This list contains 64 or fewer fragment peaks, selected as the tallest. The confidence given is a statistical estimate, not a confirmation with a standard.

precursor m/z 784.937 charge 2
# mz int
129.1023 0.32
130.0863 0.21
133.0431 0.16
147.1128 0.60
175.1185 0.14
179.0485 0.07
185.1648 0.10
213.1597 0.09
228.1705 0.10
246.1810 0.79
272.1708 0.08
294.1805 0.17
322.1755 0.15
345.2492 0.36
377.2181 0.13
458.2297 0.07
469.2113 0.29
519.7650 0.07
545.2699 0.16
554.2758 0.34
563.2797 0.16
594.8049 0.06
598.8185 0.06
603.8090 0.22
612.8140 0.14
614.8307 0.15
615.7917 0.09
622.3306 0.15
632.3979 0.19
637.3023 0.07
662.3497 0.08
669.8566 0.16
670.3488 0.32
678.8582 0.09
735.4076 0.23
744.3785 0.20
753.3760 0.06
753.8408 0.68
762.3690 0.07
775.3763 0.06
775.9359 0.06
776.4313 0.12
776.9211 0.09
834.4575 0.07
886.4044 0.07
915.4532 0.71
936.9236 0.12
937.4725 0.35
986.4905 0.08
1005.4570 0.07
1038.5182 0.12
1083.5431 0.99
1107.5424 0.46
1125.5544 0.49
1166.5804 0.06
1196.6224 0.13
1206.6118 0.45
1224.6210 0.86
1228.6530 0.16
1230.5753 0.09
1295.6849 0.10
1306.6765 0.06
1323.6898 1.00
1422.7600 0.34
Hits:
- VLQSH(cam)ISDTSVVVK | 0.75
Precursor neutral mass: 1567.859 Da
Fragment assignments: b12 at 1323.69 | b11 at 1224.62 | y2 at 246.18 | y1 at 147.11 | b10 at 1125.55 | b10-18 at 1107.54 | b11-18 at 1206.61 | y3 at 345.25 | b8 at 937.47 | b10-18^2+ at 554.28 | b13 at 1422.76 | y1-18 at 129.10 | y12-17^2+ at 670.35 | b6 at 735.41 | b11-18^2+ at 603.81 | y1-17 at 130.09 | y6 at 632.40 | y12-18^2+ at 669.86 | b10^2+ at 563.28 | y11 at 1228.65 | b5 at 622.33 | y11^2+ at 614.83 | b11^2+ at 612.81 | a11 at 1196.62 | b9 at 1038.52 | a2 at 185.16 | y2-18 at 228.17 | y12^2+ at 678.86 | b2 at 213.16 | b12^2+ at 662.35 | b9^2+ at 519.77 | y8 at 834.46 | precursor-18^2+ at 775.94

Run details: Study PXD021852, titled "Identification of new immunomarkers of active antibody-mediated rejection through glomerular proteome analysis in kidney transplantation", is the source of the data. Sample species: Homo sapiens. Sample conditions: material: laser-microdissected glomeruli from FFPE kidney allograft biopsy. Digestion was done with trypsin. Tandem mass spectra were obtained on Orbitrap Fusion Lumos.